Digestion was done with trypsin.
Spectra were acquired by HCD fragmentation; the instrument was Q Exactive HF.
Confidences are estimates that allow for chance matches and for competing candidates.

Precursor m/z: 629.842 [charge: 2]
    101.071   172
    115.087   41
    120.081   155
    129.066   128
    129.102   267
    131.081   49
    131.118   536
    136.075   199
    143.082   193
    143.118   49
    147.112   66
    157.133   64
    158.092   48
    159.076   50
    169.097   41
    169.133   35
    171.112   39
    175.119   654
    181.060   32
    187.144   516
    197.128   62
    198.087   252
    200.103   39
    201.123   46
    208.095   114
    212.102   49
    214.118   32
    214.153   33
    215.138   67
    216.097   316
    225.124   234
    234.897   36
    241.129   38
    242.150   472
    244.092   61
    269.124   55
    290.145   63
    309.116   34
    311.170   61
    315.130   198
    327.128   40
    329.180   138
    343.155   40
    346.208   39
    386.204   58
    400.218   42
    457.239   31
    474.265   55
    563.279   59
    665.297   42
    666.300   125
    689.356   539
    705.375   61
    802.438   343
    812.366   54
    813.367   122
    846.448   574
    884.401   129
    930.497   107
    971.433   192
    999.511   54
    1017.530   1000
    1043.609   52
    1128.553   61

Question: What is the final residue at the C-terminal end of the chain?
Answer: It is arginine (R).

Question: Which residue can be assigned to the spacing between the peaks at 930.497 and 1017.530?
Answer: gap=87.033; residue=serine (S); residue mass=87.032

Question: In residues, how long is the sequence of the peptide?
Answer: 11 residues in total.

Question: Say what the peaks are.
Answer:
  175.119 y1
  290.145 y2
  474.265 y4
  689.356 y6
  802.438 y7
  930.497 y8
  1017.530 y9
  242.150 b2
  329.180 b3
  457.239 b4
  158.092 y1-NH3
  386.204 y3-NH3
  999.511 y9-H2O
  1128.553 y10-NH3
  225.124 b2-NH3
  311.170 b3-H2O
  214.153 a2
  198.087 int QS-H2O
  200.103 int QA
  201.123 int IS
  216.097 int QS
  400.218 int ISQA
  101.071 imm(Q)

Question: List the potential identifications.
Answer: LQSQISQALDR, 0.99